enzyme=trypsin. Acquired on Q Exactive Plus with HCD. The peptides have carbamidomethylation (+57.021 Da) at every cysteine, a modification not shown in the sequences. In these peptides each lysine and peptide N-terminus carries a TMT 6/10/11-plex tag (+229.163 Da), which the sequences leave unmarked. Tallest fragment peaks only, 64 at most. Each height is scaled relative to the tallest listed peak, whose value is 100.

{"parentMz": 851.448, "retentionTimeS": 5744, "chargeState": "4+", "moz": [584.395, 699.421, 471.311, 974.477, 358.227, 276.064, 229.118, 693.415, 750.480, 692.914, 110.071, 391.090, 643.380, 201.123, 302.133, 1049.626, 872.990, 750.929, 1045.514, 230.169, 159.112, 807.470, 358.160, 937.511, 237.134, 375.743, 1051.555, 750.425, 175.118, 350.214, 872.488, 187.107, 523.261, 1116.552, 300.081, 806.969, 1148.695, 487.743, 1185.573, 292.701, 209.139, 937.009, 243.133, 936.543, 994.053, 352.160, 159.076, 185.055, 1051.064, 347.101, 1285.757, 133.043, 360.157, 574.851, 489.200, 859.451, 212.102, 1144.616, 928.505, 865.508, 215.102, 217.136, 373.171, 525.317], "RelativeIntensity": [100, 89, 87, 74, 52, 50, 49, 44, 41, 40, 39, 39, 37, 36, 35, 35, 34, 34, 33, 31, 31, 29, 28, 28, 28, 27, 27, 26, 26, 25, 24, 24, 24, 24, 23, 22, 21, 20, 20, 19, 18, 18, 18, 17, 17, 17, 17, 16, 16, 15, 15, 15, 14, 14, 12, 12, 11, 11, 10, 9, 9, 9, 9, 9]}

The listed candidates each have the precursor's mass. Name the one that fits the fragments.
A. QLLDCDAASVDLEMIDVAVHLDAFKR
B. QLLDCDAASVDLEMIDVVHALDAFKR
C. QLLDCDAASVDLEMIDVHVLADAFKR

QLLDCDAASVDLEMIDVHVLADAFKR, labeled C. Compare the matched b and y ions: 20 for A, 22 for B and 25 for C.

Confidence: secure, 99%
Ion assignments:
| m/z | ion |
|---|---|
| 110.071 | immonium H |
| 133.043 | immonium C(cam) |
| 159.076 | int(AS) |
| 159.112 | int(SV-CO) |
| 175.118 | y1 |
| 187.107 | int(SV) |
| 201.123 | int(LD-CO) |
| 209.139 | int(VH-CO) |
| 215.102 | int(VD) |
| 229.118 | int(LD) |
| 230.169 | intact tag |
| 237.134 | int(VH) |
| 243.133 | int(LE) |
| 276.064 | int(DC) |
| 302.133 | int(SVD) |
| 347.101 | int(CDA) |
| 350.214 | int(HVL) |
| 352.160 | int(DVH) |
| 358.160 | int(DLE) |
| 358.227 | b1 |
| 360.157 | int(MID) |
| 373.171 | int(ASVD) |
| 375.743 | y4(2+) |
| 391.090 | int(DCD) |
| 471.311 | b2 |
| 489.200 | int(DLEM) |
| 525.317 | y7(2+) |
| 574.851 | y8(2+) |
| 584.395 | b3 |
| 643.380 | y9(2+) |
| 692.914 | y10(2+) |
| 693.415 | y10(2+) iso1 |
| 699.421 | b4 |
| 750.425 | y11(2+) |
| 750.480 | y4 |
| 750.929 | y11(2+) iso1 |
| 806.969 | y12(2+) |
| 807.470 | y12(2+) iso1 |
| 859.451 | b5 |
| 865.508 | y5 |
| 872.488 | y13(2+) |
| 872.990 | y13(2+) iso1 |
| 928.505 | y14-NH3(2+) |
| 936.543 | y6 |
| 937.009 | y14(2+) |
| 937.511 | y14(2+) iso1 |
| 974.477 | b6 |
| 1045.514 | b7 |
| 1049.626 | y7 |
| 1051.064 | y16(2+) |
| 1116.552 | b8 |
| 1148.695 | y8 |
| 1185.573 | b9-H2O |
| 1285.757 | y9 |